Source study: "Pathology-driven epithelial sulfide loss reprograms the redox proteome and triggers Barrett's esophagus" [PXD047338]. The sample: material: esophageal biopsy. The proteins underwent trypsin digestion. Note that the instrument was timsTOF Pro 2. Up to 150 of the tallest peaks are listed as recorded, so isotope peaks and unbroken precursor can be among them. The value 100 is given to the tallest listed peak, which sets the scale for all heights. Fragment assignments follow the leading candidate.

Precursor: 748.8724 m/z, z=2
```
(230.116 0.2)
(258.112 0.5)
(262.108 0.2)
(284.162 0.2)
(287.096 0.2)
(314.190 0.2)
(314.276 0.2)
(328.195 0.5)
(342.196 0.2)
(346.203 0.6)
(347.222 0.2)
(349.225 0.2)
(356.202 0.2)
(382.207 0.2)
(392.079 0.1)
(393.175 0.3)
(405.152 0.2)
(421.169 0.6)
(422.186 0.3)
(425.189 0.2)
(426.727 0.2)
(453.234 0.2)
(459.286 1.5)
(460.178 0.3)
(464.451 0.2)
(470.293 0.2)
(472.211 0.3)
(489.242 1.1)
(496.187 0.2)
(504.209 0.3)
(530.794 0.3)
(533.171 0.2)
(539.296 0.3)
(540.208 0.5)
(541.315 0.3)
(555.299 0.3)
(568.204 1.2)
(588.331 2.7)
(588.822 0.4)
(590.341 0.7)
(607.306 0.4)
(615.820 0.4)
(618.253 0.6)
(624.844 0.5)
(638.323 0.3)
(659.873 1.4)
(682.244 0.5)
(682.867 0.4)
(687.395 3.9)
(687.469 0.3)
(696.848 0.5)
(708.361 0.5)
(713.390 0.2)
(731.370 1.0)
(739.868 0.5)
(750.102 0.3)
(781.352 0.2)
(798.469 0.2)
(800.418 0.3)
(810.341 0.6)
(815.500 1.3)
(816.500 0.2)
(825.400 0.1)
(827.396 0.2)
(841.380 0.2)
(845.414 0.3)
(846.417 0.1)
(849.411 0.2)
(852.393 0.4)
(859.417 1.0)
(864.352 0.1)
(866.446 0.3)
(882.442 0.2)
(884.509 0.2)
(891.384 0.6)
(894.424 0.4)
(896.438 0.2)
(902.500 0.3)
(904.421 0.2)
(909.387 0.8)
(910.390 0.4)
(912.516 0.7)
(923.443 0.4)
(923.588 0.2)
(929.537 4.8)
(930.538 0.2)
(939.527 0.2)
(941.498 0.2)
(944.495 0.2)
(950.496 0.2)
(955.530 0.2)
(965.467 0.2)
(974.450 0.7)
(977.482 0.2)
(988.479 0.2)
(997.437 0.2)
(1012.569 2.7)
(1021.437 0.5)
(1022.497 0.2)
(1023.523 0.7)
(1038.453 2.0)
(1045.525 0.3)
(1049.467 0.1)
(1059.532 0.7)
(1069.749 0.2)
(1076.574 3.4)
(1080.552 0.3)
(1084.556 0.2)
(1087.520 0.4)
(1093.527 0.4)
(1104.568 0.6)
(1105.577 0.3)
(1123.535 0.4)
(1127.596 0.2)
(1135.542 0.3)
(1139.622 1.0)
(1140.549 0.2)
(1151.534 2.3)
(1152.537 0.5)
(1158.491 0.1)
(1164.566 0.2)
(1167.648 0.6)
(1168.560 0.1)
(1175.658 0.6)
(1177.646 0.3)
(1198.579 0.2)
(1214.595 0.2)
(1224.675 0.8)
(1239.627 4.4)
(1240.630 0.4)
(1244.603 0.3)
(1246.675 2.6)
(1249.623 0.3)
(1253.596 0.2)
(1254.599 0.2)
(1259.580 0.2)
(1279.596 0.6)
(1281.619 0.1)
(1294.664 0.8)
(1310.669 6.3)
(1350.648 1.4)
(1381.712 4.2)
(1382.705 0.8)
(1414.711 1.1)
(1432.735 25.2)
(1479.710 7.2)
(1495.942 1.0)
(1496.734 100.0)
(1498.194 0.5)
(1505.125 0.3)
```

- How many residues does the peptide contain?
  Number of residues: 13.

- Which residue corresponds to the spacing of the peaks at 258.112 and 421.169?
  Between the peaks lies a gap of 163.057, matching tyrosine (Y), for which the residue mass is 163.063.

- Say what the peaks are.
  a(3) 230.12
b(3) 258.11
y(3)-H2O 328.20
y(3) 346.20
a(4) 393.18
b(4) 421.17
y(4) 459.29
KVEL internal 470.29
AYM[+15.9949]N internal 496.19
b(5)-CH4SO 504.21
a(5) 540.21
b(5) 568.20
y(5) 588.33
b(6)-CH4SO 618.25
b(6) 682.24
y(6) 687.40
p-H2O++ 739.87
y(7)-NH3 798.47
b(7) 810.34
y(7) 815.50
y(7) M+1 816.50
b(8)-CH4SO 845.41
b(8)-CH4SO M+1 846.42
b(8)-H2O 891.38
y(8)-NH3 912.52
y(8) 929.54
y(8) M+1 930.54
b(9)-CH4SO 974.45
y(9)-CH4SO 1012.57
b(9)-NH3 1021.44
b(9) 1038.45
y(9)-NH3 1059.53
y(9) 1076.57
a(10) 1123.54
b(10) 1151.53
b(10) M+1 1152.54
y(10) 1239.63
y(10) M+1 1240.63
y(11)-CH4SO 1246.68
b(11) 1279.60
y(11) 1310.67
b(12) 1350.65
y(12) 1381.71
y(12) M+1 1382.71
p 1496.73

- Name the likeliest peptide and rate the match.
  1. DAAYM[+15.9949]NKVELQAK (near certain)

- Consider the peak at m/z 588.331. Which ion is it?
  That's y(5) at m/z 588.331, in other words the last 5 residues (ELQAK), charge 1+.

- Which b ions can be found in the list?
  b3, b4, b5, b6, b7, b9, b10, b11 and b12.

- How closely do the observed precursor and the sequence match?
  Calc. m/z 748.8743, error -2.6 ppm.